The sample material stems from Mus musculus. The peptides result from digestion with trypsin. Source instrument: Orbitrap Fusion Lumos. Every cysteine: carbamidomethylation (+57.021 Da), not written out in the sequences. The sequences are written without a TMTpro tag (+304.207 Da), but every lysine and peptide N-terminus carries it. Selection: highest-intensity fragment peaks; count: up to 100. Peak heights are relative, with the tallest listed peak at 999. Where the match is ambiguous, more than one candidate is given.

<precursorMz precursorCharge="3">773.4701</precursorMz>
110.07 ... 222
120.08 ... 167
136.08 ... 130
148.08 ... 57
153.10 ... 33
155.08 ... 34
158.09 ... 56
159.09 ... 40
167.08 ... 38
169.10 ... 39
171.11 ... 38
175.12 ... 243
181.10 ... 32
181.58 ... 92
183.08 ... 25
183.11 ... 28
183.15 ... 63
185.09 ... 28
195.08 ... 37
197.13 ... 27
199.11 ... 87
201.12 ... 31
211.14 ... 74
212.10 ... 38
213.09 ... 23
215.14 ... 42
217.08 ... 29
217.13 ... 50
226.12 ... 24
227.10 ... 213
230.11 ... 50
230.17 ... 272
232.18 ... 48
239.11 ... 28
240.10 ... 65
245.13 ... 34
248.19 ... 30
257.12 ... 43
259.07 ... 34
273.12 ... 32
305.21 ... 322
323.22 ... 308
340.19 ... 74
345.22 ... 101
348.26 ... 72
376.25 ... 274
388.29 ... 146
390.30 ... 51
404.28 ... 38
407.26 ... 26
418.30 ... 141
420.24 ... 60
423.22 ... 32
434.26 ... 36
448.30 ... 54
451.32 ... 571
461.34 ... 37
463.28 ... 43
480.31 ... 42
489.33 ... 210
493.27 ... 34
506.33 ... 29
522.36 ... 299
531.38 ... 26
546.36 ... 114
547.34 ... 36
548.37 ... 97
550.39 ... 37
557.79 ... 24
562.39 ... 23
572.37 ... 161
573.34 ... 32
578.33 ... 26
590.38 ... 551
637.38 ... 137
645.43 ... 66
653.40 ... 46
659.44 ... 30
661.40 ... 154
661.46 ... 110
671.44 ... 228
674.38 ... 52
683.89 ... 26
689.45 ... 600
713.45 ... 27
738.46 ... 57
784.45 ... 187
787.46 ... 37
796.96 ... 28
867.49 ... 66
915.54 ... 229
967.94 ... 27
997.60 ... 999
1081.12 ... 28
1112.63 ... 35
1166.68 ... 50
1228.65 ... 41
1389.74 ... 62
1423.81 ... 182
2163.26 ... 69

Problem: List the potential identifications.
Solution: ASKPTLDPIITVEGLR (firm, 99%)

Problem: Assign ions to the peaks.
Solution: 158.09 y1-NH3; 175.12 y1; 305.21 tag ion; 345.22 y3; 348.26 a1; 376.25 b1; 448.30 b3++; 463.28 b2; 547.34 b5++; 573.34 y5; 661.40 b7++; 674.38 y6; 787.46 y7; 997.60 y9; 1112.63 y10; 1423.81 y13

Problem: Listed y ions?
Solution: y1, y3, y5, y6, y7, y9, y10 and y13.

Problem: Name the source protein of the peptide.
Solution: Cysteine-rich protein 2-binding protein (Kat14, Q8CID0), residues 228 to 243.

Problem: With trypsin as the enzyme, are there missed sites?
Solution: Missed cleavages: none.

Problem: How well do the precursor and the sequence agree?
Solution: Calc. m/z 773.4695, error +0.8 ppm.